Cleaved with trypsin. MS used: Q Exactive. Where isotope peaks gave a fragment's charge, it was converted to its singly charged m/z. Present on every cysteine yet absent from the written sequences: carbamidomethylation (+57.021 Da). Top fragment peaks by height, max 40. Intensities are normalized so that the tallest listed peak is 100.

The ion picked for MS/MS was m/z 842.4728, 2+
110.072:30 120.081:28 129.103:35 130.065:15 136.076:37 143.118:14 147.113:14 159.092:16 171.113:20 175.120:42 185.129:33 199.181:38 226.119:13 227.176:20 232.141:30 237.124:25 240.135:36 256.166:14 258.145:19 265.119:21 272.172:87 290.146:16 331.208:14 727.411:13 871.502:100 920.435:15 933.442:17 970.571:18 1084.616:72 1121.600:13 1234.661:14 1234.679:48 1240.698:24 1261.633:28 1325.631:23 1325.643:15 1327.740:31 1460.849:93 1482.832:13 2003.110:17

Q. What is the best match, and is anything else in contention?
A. IAATSGVNVGQELLVGR
Reliability: 0.99
Also possible: none in contention

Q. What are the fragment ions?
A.
| m/z | ion |
|---|---|
| 175.120 | y1 |
| 185.129 | b2 |
| 232.141 | y2 |
| 256.166 | b3 |
| 331.208 | y3 |
| 871.502 | y8 |
| 970.571 | y9 |
| 1084.616 | y10 |
| 1240.698 | y12 |
| 1327.740 | y13 |

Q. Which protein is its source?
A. Syntaxin, putative (Tb10.61.1980, Q388D5), residues 158 to 174.

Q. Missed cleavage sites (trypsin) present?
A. Missed cleavages: none.